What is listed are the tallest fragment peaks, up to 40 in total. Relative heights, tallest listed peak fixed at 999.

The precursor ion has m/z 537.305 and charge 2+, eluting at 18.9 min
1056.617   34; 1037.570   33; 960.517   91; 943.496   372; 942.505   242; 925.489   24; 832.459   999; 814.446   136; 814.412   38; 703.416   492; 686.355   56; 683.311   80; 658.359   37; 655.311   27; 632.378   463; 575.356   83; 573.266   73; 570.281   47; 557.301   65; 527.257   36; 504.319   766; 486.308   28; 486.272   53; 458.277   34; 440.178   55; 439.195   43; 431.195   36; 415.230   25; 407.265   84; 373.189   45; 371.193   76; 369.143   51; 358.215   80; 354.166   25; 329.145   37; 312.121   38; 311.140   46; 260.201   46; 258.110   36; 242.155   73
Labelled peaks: 832.459 y8; 504.319 y4; 703.416 y7; 632.378 y6; 943.496 y9-NH3; 942.505 y9-H2O; 814.446 y8-H2O; 960.517 y9; 407.265 y3; 575.356 y5; 358.215 int PFL; 371.193 b3; 373.189 int GAPF; 814.412 b8; 329.145 int QEA; 258.110 int QE; 486.308 y4-H2O; 354.166 b3-NH3
Likeliest peptide: LQEAGAPFLK (prob. 0.99)
Mods: none; Chemical formula: C50H80N12O14; Observed mass: 1072.595 Da; Order taken from the database: L9-K10

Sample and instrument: Protease: trypsin. Analysis was carried out on timsTOF Pro.